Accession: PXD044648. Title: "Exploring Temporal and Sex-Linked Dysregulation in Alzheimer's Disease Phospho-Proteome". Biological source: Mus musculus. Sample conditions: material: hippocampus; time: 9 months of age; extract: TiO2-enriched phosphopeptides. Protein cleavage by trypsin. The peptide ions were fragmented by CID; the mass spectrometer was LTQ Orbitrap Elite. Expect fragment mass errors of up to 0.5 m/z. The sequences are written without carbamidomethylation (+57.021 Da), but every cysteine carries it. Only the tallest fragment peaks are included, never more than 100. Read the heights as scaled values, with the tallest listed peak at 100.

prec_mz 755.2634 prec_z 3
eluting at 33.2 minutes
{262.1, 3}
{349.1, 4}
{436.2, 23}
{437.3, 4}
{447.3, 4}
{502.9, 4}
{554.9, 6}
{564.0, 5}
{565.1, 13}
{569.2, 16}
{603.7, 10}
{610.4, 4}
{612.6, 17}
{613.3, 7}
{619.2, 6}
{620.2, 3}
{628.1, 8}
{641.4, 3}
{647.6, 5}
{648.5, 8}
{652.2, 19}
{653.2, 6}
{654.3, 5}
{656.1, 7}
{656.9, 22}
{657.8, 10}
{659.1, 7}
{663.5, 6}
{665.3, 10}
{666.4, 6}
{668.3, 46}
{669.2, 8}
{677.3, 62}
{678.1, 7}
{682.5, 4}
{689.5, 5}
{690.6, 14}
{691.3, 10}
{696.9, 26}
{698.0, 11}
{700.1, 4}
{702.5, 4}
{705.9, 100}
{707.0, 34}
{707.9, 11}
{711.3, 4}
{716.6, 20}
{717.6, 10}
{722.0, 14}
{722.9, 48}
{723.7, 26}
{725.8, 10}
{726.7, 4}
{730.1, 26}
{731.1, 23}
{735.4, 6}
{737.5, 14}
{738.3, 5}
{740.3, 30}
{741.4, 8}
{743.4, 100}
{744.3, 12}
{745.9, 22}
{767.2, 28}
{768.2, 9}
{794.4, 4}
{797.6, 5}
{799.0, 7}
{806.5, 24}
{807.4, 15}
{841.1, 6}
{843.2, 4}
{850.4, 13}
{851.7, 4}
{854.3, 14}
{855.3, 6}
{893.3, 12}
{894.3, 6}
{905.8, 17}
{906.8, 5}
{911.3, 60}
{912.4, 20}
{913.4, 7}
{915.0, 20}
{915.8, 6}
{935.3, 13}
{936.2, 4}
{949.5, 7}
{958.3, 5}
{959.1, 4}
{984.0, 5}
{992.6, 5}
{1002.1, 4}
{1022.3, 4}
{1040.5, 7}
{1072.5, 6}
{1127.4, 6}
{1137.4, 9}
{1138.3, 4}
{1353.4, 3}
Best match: AEGHS(ph)DEESDSEGSDSESSSR, 0.75 or AEGHSDEES(ph)DSEGSDSESSSR, 0.20
The doubt is over which residue is modified.
Observed mass: 2262.768 Da
What each peak is, taking the likeliest candidate:
262.1,y(2)
349.1,y(3)
436.2,y(4)
565.1,y(5)
652.2,y(6)
767.2,y(7)
854.3,y(8)
911.3,y(9)
1040.5,y(10)
1127.4,y(11)
665.3,y(13)++
730.1,y(14)++
794.4,y(15)++
1022.3,b(9)
1137.4,b(10)
569.2,b(10)++
1353.4,b(12)
705.9,b(13)++
850.4,b(16)++
915.0,b(17)++
958.3,b(18)++
893.3,y(9)-H2O
659.1,b(6)-H2O
603.7,b(11)-H2O++
628.1,b(12)-H3PO4++
668.3,b(12)-H2O++
696.9,b(13)-H2O++
740.3,b(14)-H2O++
905.8,b(17)-H2O++
656.9,b(13)-H3PO4++ or y(13)-NH3++
677.3,b(12)++ or b(6)
935.3,b(8) or y(17)++
722.9,precursor-H3PO4+++
437.3,y(4) iso1
653.2,y(6) iso1
768.2,y(7) iso1
855.3,y(8) iso1
912.4,y(9) iso1
1138.3,b(10) iso1